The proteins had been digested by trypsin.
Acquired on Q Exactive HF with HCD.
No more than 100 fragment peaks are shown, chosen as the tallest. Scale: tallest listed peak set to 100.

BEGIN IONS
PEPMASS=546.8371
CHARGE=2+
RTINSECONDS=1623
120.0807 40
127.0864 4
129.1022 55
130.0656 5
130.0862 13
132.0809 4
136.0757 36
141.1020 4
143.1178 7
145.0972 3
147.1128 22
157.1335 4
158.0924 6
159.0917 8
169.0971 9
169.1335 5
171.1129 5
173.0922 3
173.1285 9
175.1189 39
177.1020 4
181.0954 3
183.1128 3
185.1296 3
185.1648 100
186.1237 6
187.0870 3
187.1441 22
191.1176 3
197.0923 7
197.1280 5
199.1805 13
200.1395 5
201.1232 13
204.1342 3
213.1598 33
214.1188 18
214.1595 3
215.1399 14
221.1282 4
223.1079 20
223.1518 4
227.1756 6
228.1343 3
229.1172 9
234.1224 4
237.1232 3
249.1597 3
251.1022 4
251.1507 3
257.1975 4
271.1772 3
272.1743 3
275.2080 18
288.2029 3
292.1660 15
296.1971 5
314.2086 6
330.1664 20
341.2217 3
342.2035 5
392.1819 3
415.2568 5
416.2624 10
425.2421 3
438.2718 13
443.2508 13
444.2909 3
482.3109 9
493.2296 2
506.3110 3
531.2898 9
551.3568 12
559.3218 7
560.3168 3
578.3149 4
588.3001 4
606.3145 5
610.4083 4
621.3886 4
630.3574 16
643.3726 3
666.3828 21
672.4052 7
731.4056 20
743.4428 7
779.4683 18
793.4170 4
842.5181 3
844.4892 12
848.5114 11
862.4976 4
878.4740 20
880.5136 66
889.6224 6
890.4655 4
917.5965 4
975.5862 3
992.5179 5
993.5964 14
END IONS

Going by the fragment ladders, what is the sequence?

With m/z 546.8371 and charge 2+, the precursor has a neutral mass of 1091.660 Da.

y ladder (C-terminus first), start = water + proton (19.018):
y1 147.1128: +128.0950 = K
y2 275.2080: +128.0952 = K
y3 438.2718: +163.0638 = Y
y4 551.3568: +113.0850 = L/I
y5 666.3828: +115.0260 = D
y6 779.4683: +113.0855 = L/I
y7 880.5136: +101.0453 = T
y8 993.5964: +113.0828 = L/I
Whole peptide (MH+) minus the last y ion: 99.07 = V

b series, reading in from the N-terminus, initial value a proton (1.007):
b2 213.1598: +212.1525 = possibly L/I + V (order not shown)
b3 314.2086: +101.0488 = T

The peptide VLTLDLYKK is the match, with a theoretical mass of 1091.659 Da. These steps cannot tell L from I.

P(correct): 99%
Fragment assignments:
ion	m/z
y1-H2O	129.1022
y1-NH3	130.0862
imm. Y	136.0757
y1	147.1128
a2	185.1648
b2	213.1598
y2-H2O	257.1975
y2	275.2080
b3-H2O	296.1971
b3	314.2086
int. TLD	330.1664
int. LDL	342.2035
int. DLY	392.1819
y3	438.2718
int. LTLD	443.2508
y4	551.3568
y5	666.3828
y6	779.4683
y7-H2O	862.4976
y7	880.5136
y8-H2O	975.5862
y8	993.5964
Probably mixed in: VNFTVDQIR/2 at m/z 546.30, with y1 175.1189, b2 214.1188, y2 288.2029, y3 416.2624, y4 531.2898, y5 630.3574, y6 731.4056, y7 878.4740, y8 992.5179